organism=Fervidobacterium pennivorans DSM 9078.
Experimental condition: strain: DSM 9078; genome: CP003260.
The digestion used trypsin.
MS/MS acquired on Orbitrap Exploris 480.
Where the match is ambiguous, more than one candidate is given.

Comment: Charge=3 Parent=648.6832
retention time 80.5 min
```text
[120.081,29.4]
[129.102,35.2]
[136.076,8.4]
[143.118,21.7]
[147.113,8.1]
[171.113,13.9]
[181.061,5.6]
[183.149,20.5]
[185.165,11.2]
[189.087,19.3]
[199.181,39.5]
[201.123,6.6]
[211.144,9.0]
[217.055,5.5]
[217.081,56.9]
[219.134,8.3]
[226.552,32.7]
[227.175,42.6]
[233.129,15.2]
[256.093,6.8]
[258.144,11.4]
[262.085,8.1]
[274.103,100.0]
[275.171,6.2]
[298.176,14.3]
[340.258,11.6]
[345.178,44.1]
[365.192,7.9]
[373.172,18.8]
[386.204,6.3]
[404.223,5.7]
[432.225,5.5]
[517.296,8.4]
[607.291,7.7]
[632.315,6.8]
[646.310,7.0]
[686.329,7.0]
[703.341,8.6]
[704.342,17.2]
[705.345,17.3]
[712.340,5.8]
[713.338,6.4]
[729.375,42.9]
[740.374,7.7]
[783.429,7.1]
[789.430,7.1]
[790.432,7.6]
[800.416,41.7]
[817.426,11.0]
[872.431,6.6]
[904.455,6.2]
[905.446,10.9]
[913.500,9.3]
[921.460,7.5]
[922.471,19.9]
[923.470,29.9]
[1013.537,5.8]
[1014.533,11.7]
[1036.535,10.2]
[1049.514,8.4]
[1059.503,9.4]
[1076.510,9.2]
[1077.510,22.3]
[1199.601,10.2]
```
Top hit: LLIVTDAGM[Oxidation]TIAPDLEQK, 0.99
Molecular formula: C85H146N20O29S
Monoisotopic mass: 1943.0285 Da
Bonds covered: 10 of 17
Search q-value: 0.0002
Precursor neutral mass: 1943.028 Da
Residues the ladder does not order: V4-M9, L15-E16
Annotation:
mz,ion
129.102,y1-H2O
147.113,y1
199.181,a2
227.175,b2
258.144,y2-NH3
275.171,y2
340.258,b3
365.192,y6²⁺
386.204,y3-H2O
517.296,y4
632.315,y5
712.340,y6-NH3
729.375,y6
800.416,y7
913.500,y8
1013.537,b10-H2O
1014.533,y9